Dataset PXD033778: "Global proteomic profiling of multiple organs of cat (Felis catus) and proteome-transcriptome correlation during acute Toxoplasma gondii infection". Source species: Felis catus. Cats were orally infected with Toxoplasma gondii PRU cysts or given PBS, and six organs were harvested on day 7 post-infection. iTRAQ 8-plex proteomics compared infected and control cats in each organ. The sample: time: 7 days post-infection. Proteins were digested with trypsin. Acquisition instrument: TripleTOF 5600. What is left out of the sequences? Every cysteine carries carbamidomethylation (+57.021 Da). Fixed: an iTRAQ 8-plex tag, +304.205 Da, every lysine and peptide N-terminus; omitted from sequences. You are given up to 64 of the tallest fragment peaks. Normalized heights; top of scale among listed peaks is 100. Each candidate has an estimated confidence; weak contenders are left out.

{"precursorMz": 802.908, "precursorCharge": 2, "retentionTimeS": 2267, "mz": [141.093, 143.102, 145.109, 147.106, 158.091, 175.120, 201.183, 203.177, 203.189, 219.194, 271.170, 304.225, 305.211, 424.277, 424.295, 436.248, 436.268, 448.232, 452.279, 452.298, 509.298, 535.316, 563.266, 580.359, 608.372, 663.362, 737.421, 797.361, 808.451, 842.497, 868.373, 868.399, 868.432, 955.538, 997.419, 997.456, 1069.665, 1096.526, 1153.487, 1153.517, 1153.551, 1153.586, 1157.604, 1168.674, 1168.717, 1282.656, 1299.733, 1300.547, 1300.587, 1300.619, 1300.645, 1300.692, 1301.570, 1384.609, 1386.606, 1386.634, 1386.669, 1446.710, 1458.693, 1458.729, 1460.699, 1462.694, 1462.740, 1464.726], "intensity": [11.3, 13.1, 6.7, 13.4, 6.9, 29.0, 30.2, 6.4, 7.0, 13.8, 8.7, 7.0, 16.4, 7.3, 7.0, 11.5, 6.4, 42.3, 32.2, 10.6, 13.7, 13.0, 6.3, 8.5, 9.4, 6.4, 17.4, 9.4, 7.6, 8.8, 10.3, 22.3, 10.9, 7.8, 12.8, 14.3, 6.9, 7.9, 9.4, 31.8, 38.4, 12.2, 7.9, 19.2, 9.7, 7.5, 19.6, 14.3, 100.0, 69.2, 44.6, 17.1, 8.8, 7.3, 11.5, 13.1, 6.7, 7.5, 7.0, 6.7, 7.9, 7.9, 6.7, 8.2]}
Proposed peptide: FGVEAFSDCLR (0.99)
PTMs: only the fixed ones
Chemical formula: C64[13C]7H109N18[15N]O21S
Share of listed intensity explained: 29%
Backbone bonds with an ion: 9 of 10
Protein: D-beta-hydroxybutyrate dehydrogenase, mitochondrial (BDH1, A0ABI7XA18)
Position in protein: 252-262
Protein's organism: Felis catus
Fragment ions: 448.232 y3 | 452.279 b1 | 1153.517 y10 | 175.120 y1 | 868.399 y7 | 737.421 b4 | 305.211 whole tag | 997.456 y8 | 509.298 b2 | 608.372 b3 | 797.361 y6 | 1096.526 y9 | 955.538 b6 | 808.451 b5 | 424.295 a1 | 158.091 y1-NH3 | 563.266 y4